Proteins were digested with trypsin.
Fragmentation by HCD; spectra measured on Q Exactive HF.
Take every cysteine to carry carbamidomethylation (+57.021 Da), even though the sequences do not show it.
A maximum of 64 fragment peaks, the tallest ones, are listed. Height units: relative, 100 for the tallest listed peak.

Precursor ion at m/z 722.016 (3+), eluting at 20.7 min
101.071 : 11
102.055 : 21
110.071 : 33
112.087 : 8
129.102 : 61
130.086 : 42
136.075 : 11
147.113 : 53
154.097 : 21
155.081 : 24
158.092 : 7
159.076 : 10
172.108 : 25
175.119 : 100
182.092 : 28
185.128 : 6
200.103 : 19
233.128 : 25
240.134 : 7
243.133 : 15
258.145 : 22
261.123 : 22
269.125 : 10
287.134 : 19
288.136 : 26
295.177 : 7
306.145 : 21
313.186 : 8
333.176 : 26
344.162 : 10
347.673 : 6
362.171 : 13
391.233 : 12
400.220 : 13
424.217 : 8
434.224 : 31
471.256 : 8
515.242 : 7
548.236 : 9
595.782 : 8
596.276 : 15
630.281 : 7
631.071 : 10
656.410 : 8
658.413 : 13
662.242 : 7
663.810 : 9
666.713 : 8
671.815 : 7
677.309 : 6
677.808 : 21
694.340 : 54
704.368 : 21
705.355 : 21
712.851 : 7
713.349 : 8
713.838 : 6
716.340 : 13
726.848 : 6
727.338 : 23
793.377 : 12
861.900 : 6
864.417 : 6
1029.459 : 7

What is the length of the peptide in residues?
The peptide is 18 residues long.

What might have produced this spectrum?
- QALEHKDRDDYVPYTGEK: 99%

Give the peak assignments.
y1 (147.11), y3 (333.18), y4 (434.22), y6 (694.34), y6++ (347.67), y11++ (671.82), y13++ (793.38), y14++ (861.90), b2 (200.10), b3 (313.19), y1-H2O (129.10), y1-NH3 (130.09), y2-H2O (258.15), y6-NH3 (677.31), b2-H2O (182.09), b3-H2O (295.18), b4-H2O (424.22), b10-H2O++ (595.78), b10-NH3++ (596.28), b11-NH3++ (677.81), b12-H2O++ (726.85), b12-NH3++ (727.34), a1 (101.07), a2 (172.11), precursor-NH3+++ (716.34), int(TG) (159.08), int(AL) (185.13), int(PY-CO) (233.13), int(LE) (243.13), int(PY) (261.12), int(PYT-H2O) (344.16), int(PYT) (362.17), int(PYTGE) (548.24), imm(E) (102.06), imm(H) (110.07), imm(R-NH3) (112.09), imm(Y) (136.08)